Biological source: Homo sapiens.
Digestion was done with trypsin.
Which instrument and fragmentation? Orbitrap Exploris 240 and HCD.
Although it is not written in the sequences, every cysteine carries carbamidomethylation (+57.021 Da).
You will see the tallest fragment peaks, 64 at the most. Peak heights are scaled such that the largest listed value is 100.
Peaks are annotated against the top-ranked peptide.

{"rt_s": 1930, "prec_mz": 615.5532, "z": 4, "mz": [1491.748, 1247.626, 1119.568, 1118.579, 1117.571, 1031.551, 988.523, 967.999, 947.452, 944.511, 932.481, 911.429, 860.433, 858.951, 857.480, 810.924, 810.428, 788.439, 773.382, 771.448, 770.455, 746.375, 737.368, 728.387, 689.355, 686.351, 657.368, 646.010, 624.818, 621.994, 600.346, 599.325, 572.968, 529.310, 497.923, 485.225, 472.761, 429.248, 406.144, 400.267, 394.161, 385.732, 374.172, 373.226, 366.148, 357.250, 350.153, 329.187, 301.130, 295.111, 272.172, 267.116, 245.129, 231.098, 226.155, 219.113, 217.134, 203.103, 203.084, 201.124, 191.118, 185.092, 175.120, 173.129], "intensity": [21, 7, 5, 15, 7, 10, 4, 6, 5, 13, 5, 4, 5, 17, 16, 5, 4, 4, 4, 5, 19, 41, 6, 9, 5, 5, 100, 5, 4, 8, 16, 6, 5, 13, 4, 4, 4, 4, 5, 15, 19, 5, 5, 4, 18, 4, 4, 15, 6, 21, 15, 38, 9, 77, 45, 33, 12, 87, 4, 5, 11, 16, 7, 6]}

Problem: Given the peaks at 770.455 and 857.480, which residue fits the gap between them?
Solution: The peaks are 87.025 apart, matching serine (S) with residue mass 87.032.

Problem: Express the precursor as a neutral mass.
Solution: 2458.184 Da, the result of (m/z minus 1.00728) times 4.

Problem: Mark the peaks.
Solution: 173.13 (internal SI-CO), 175.12 (y1), 191.12 (internal AF-CO), 201.12 (internal SI), 203.08 (internal MA), 203.10 (a2), 217.13 (internal FP-CO), 219.11 (internal AF), 226.16 (internal PK), 231.10 (b2), 245.13 (internal FP), 267.12 (internal YM-CO), 272.17 (y2), 295.11 (internal YM), 329.19 (y6(2+)), 350.15 (internal MAF), 366.15 (internal YMA), 373.23 (internal FPK), 374.17 (internal PFE), 385.73 (y7(2+)), 394.16 (b3), 400.27 (y3), 429.25 (y8(2+)), 472.76 (y9(2+)), 497.92 (y14(3+)), 529.31 (y4), 572.97 (y16(3+)), 600.35 (y5), 621.99 (y17(3+)), 657.37 (y6), 686.35 (internal PKPFES), 689.36 (y19(3+)), 737.37 (y14-H2O(2+)), 746.38 (y14(2+)), 770.46 (y7), 810.43 (y15(2+)), 810.92 (y15(2+) iso1), 857.48 (y8), 858.95 (y16(2+)), 932.48 (y17(2+)), 944.51 (y9), 968.00 (y18(2+)), 1031.55 (y10), 1118.58 (y11), 1247.63 (y12), 1491.75 (y14)

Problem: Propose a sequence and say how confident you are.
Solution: TEYMAFPKPFESSSSIGAEKPR
Probability: 99%
Other candidates: none found

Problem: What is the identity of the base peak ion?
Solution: Ion y6 is the peak at m/z 657.368: the last 6 residues (GAEKPR), charge 1+.